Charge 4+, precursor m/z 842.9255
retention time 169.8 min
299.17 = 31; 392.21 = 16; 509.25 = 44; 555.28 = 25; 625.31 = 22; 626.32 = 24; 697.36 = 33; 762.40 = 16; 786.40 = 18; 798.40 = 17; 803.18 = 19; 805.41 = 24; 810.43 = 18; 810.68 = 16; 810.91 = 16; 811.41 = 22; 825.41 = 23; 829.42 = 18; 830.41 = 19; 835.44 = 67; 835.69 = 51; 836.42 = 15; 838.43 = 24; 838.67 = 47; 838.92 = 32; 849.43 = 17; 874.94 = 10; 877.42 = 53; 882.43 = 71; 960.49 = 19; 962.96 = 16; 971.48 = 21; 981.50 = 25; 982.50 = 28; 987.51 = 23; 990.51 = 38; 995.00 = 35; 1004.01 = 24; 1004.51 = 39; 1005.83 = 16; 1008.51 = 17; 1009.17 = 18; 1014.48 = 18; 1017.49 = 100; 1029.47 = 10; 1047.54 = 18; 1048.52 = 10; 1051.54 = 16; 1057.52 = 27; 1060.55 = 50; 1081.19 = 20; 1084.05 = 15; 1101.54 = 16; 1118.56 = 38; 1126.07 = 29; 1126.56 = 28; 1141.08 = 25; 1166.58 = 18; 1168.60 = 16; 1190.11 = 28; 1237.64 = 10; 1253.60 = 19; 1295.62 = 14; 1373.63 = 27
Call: KPQSLEDTDLSRLYTATSLMQIDDNVMRK (probable, 90%)
Modified residues: none
Calculated monoisotopic mass: 3367.6752 Da
Error: -0.7 ppm
Backbone bonds with an ion: 13 of 28
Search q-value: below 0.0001
Precursor neutral mass: 3367.673 Da
Stretches of unproven order: S4-D7, T8-D9, L10-T15, A16-T17, D24-K29
Interpreted peaks: 555.28: b10-H2O++, 625.31: y10++, 762.40: y6, 798.40: b7, 810.91: y28++++, 811.41: y14++, 838.43: parent-H2O++++, 838.67: parent-NH3++++, 838.92: parent-NH3++++ M+1, 877.42: y7, 960.49: b17++, 990.51: y8, 995.00: b18-H2O++, 1004.01: b18++, 1004.51: b18++ M+1, 1005.83: y26+++, 1014.48: b9, 1048.52: y27+++, 1051.54: b19-H2O++, 1060.55: b19++, 1101.54: y9-NH3, 1118.56: y9, 1126.07: b20++, 1237.64: b22-H2O++

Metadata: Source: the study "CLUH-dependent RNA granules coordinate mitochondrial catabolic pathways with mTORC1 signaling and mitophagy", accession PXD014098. Source organism: Mus musculus. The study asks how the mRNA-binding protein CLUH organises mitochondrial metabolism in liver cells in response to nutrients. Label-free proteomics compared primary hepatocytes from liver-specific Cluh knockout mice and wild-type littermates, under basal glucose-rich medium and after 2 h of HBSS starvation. Proteins extracted in 4% SDS, acetone precipitated, reduced/alkylated, LysC/trypsin digested, SDB-RPS StageTip desalted; Easy nLC 1000 with 50 cm C18 column, 240 min gradient, Q Exactive Plus DDA top10 HCD; MaxQuant LFQ. The sample: material: primary hepatocytes; genotype: liver-specific Cluh knockout. Digestion of the proteins employed trypsin. The technique used to fragment the peptides was HCD.